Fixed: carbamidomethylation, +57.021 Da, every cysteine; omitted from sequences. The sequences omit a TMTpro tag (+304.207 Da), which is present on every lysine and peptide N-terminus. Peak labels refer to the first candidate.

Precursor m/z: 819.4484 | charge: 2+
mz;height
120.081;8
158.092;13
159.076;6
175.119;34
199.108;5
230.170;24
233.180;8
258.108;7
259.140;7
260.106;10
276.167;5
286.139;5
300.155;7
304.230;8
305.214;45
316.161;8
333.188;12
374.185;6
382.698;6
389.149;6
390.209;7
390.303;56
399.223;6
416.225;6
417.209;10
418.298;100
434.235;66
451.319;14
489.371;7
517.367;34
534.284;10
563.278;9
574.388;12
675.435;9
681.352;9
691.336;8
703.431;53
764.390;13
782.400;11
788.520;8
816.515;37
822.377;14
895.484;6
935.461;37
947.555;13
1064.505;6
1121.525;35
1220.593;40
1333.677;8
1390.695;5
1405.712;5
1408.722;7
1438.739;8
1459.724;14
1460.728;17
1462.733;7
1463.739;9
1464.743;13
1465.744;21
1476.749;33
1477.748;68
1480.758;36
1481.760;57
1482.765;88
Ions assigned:
* 158.092 = y1-NH3
* 159.076 = internal-TG
* 175.119 = y1
* 258.108 = internal-QE
* 259.140 = y2-NH3
* 260.106 = internal-MQ
* 276.167 = y2
* 286.139 = internal-VGE
* 300.155 = internal-GEI
* 305.214 = cleaved tag
* 316.161 = y3-NH3
* 333.188 = y3
* 389.149 = internal-MQE
* 390.303 = a1
* 399.223 = internal-VGEI
* 416.225 = y4-H2O
* 417.209 = y4-NH3
* 418.298 = b1
* 434.235 = y4
* 489.371 = a2
* 517.367 = b2
* 563.278 = y5
* 574.388 = b3
* 675.435 = a4
* 691.336 = y6
* 703.431 = b4
* 788.520 = a5
* 816.515 = b5
* 822.377 = y7
* 935.461 = y8
* 947.555 = b6
* 1064.505 = y9
* 1121.525 = y10
* 1220.593 = y11
Candidates:
- LVGEIMQETGTR	near certain
Modified residues: only the fixed ones
Calculated monoisotopic mass: 1636.8779 Da
Intensity explained: 58%
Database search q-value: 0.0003
Protein: Vigilin (Hdlbp, Q9Z1A6)
Neutral mass: 1636.882 Da
Order not shown by the fragments: none

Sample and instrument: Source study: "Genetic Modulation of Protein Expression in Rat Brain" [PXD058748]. Origin (species): Rattus norvegicus. Conditions of this sample: material: whole brain. Proteolysis was carried out with trypsin. Fragment spectra were generated by HCD and measured on Orbitrap Fusion.